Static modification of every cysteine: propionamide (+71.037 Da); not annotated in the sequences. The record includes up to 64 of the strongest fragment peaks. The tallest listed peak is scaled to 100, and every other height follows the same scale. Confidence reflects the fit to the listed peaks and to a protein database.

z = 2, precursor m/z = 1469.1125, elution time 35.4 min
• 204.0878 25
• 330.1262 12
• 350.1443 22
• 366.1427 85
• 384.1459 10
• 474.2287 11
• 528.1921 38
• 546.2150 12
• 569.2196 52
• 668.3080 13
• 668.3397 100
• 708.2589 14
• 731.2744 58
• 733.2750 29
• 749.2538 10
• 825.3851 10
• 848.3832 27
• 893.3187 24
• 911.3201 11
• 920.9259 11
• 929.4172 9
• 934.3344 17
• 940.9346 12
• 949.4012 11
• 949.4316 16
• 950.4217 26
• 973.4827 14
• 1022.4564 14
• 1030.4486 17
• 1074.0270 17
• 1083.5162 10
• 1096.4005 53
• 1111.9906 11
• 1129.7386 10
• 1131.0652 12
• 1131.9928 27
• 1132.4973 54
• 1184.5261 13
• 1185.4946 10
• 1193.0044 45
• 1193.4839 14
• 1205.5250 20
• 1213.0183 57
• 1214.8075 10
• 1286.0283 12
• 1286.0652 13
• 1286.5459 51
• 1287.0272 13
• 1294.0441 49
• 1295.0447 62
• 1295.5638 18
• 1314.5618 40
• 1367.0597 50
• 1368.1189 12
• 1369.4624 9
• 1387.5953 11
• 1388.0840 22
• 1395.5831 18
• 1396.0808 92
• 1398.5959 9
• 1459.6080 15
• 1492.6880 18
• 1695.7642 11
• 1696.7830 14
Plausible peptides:
* FENQTGFPPPDSR, glycosylated (about 1445 Da of glycan, composition uncertain), taking the precursor as the M+1 isotope peak (90%)
Neutral mass: 2936.210 Da
Peaks accounted for: y4 = 474.2287, y6 = 668.3397, y9 = 973.4827, y10-H2O = 1083.5162, ox HexNAc = 204.0878, ox HexHexNAc = 366.1427, ox Hex2HexNAc = 528.1921, Y1+Fuc²⁺ = 920.9259, Y2²⁺ = 949.4316, Y2+Fuc²⁺ = 1022.4564, Y3²⁺ = 1030.4486

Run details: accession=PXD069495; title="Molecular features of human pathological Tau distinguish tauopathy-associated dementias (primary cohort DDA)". Taxon: Homo sapiens. Conditions of this sample: material: cerebral cortex; clinical group: Alzheimer disease; extract: sarkosyl-insoluble fraction. The protease here was trypsin. The mass spectrometer used for acquisition was timsTOF Pro.